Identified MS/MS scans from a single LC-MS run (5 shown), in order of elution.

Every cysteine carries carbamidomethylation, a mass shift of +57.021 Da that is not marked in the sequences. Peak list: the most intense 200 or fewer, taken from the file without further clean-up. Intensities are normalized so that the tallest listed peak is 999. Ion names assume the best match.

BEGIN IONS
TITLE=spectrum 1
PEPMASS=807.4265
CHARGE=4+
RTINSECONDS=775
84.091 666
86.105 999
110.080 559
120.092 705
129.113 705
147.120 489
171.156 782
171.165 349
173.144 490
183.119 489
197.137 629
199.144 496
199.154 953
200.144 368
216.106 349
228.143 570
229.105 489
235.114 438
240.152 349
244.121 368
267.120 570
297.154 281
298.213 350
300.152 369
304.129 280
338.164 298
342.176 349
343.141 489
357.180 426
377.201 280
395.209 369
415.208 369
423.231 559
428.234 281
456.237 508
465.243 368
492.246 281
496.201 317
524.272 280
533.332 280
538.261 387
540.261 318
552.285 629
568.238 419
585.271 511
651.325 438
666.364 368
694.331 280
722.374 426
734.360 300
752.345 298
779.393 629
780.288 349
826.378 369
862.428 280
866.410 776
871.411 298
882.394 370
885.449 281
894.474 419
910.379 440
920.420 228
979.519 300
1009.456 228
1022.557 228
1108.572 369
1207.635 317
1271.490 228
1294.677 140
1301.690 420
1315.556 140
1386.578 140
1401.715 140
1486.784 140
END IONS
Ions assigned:
y3 +FEK: 423.231
y4 +D: 538.261
y5 +L: 651.325
y6 +A: 722.374
y7 +G: 779.393
y8 +S: 866.410
y9 +L: 979.519
b2 +QV: 228.143
b3 +N: 342.176
b5 +GG: 456.237
b6-17: 552.285
b10-18: 1022.557
b12-17: 1207.635
b14-17: 1401.715
b18-17^2: 894.474
a2: 200.144
internal-LGE: 300.152
internal-GALD: 357.180
internal-LGHS: 395.209
Peptide candidates: {"QVNGGLKPVFALGHSLGEVSAVSLSGALDFEK": "90%"}

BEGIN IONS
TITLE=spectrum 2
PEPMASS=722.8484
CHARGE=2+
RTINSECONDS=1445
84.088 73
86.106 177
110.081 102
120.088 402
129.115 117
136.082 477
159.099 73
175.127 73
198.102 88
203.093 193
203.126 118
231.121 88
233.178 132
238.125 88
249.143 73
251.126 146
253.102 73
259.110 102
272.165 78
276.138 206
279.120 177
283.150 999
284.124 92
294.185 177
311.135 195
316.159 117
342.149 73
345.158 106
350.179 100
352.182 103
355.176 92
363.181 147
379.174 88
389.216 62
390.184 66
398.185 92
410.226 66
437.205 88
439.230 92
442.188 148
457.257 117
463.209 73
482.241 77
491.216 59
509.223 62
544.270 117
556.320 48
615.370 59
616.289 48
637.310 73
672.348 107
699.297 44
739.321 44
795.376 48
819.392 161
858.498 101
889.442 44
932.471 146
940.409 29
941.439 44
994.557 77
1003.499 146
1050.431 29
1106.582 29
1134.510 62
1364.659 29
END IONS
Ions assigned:
y2 +FK: 294.185
y3 +Y: 457.257
y4 +S: 544.270
y5 +Q: 672.348
y6 +F: 819.392
y7 +L: 932.471
y8 +A: 1003.499
b2 +YF: 311.135
b3 +M: 442.188
y3-18: 439.230
b9-17: 1134.510
a2: 283.150
internal-LFQ: 389.216
Peptide candidates: {"YFMALFQSYFK": "99%"}

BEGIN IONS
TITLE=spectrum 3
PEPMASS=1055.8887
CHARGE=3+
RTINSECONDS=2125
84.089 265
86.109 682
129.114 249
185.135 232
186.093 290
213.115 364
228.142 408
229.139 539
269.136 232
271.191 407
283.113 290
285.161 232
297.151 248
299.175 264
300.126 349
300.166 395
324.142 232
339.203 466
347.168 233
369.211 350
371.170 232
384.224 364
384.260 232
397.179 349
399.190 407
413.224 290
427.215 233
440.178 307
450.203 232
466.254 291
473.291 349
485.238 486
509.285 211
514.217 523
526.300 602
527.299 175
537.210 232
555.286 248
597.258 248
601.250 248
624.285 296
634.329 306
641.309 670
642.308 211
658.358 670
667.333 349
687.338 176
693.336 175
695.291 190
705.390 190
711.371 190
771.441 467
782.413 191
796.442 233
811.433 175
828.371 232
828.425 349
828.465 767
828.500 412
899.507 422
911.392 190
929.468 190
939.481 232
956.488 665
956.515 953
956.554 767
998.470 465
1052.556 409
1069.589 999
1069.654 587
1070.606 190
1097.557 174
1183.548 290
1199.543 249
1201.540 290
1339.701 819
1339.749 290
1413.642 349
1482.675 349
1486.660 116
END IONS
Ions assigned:
y4: 473.291
y6 +GQ: 658.358
y7 +L: 771.441
y8 +G: 828.465
y9 +A: 899.507
y10 +G: 956.515
y11 +L: 1069.589
y14 +GNV: 1339.749
b3 +DAL: 300.166
b5 +NA: 485.238
b10: 998.470
y2-18: 228.142
y8-17: 811.433
y10-17: 939.481
y11-17: 1052.556
b4-17: 397.179
b7-18: 641.309
b12-17: 1183.548
internal-ALN: 299.175
internal-GQN: 300.126
internal-LGNV: 384.224
internal-PSDV: 399.190
internal-SLEP: 427.215
internal-PSDVD: 514.217
internal-PSDVDS: 601.250
Imm-R: 129.114
b7-18 13C: 642.308
y11 13C: 1070.606
Peptide candidates: {"DALNASSLEPSDVDSVILGNVLGAGLGQNIAR": "90%"}

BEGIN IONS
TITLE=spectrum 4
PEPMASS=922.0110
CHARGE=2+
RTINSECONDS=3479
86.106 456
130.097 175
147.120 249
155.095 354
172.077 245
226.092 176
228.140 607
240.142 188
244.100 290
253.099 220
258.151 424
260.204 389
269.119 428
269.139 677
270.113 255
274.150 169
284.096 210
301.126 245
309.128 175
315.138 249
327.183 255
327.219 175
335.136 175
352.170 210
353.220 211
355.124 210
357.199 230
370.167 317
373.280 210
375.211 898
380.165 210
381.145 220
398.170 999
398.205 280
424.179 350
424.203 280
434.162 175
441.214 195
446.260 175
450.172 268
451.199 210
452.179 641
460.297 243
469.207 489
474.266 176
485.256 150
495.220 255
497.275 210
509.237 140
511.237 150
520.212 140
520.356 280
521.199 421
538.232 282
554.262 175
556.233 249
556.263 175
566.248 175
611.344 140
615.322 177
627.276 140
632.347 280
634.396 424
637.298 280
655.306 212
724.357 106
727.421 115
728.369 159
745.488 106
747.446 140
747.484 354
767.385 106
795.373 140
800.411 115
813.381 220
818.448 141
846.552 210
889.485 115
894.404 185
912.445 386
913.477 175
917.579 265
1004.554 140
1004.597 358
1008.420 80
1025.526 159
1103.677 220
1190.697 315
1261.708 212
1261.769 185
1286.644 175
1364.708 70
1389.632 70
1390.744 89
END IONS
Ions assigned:
y2 +IK: 260.204
y3 +L: 373.280
y4 +F: 520.356
y5 +N: 634.396
y6 +L: 747.484
y7 +V: 846.552
y8 +A: 917.579
y9 +S: 1004.597
y10 +V: 1103.677
y11 +S: 1190.697
y12 +A: 1261.769
y13 +E: 1390.744
precursor-17^2: 913.477
Peptide candidates: {"AIPGNEASVSAVLNFLIK": "90%"}

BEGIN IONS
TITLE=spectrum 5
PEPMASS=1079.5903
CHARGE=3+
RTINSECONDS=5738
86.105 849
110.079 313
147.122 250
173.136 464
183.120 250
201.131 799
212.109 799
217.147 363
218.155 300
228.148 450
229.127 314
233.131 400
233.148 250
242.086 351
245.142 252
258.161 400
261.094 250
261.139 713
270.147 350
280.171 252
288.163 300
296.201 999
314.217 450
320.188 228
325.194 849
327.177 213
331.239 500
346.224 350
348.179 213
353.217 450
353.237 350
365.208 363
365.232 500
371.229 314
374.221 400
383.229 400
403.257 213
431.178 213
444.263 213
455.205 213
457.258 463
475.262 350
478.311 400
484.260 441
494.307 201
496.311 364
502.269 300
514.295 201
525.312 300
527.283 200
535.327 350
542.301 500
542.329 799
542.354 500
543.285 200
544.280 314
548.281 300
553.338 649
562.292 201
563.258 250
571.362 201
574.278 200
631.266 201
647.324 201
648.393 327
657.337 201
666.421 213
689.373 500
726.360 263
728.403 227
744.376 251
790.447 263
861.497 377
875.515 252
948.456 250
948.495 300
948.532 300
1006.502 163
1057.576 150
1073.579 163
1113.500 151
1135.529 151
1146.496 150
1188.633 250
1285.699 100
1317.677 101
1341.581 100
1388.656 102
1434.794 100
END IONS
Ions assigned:
y2 +AK: 218.155
y3 +L: 331.239
y5 +PN: 542.329
y6 +F: 689.373
y7 +T: 790.447
y8 +A: 861.497
y9 +S: 948.532
y13: 1434.794
b2 +LS: 201.131
b3 +I: 314.217
b11: 1188.633
y5-17: 525.312
y12-18: 1285.699
b2-18: 183.120
b3-18: 296.201
b5-18: 496.311
b7-18: 666.421
a2: 173.136
precursor-18^3: 1073.579
internal-SSI-18: 270.147
internal-SSI: 288.163
internal-PNL: 325.194
internal-ISLG: 371.229
internal-PYIT: 475.262
internal-PYITS: 562.292
Peptide candidates: {"LSIISLGIMPYITSSIIMELLSATFPNLAK": "90%"}

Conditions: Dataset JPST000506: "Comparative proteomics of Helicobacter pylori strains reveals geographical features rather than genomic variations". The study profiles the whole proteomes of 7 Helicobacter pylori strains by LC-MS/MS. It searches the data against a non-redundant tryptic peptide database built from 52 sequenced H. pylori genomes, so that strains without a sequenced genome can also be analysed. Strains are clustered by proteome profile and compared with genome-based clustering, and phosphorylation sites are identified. Conditions of this sample: organism: Helicobacter pylori. Proteins were digested with trypsin.